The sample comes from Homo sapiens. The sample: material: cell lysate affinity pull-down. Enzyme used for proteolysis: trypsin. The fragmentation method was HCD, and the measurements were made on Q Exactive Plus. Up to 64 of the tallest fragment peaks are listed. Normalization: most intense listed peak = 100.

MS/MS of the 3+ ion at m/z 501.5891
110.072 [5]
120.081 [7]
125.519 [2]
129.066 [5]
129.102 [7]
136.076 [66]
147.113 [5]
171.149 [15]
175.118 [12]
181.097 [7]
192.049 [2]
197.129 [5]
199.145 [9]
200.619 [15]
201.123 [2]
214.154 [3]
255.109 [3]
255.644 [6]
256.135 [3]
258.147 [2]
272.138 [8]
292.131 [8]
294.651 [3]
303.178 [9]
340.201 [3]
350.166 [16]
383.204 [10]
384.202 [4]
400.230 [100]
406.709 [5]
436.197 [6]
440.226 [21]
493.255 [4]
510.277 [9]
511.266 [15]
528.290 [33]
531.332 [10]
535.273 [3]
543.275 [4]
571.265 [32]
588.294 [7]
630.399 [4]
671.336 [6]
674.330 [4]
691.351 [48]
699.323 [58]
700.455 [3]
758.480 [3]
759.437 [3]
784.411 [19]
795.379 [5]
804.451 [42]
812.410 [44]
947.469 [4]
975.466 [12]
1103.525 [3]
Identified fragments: y1 (175.118); y3 (303.178); y4 (400.230); y4^2 (200.619); y5 (528.290); y6 (691.351); b2 (272.138); b4 (440.226); b5 (571.265); b6 (699.323); b6^2 (350.166); b7 (812.410); b7^2 (406.709); b8 (975.466); b9 (1103.525); y4-17 (383.204); y5-17 (511.266); y5-17^2 (256.135); y6-17 (674.330); b2-17 (255.109); b7-17 (795.379); a5 (543.275); a7 (784.411); internal-GA (129.066); internal-YQ (292.131); Imm-Y (136.076); y4^2 13C (201.123)
Ranking: {"DRPAMQLYQPGAR": "99%"}
Modifications: none | Formula: C64H103N21O19S | Precursor mass error: -0.3 ppm | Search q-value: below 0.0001 | Protein match: Regulator of nonsense transcripts 3B (UPF3B, Q9BZI7) | Position in protein: 435-447 | Precursor neutral mass: 1501.745 Da | Stretches of unproven order: D1-R2, P3-A4, G11-A12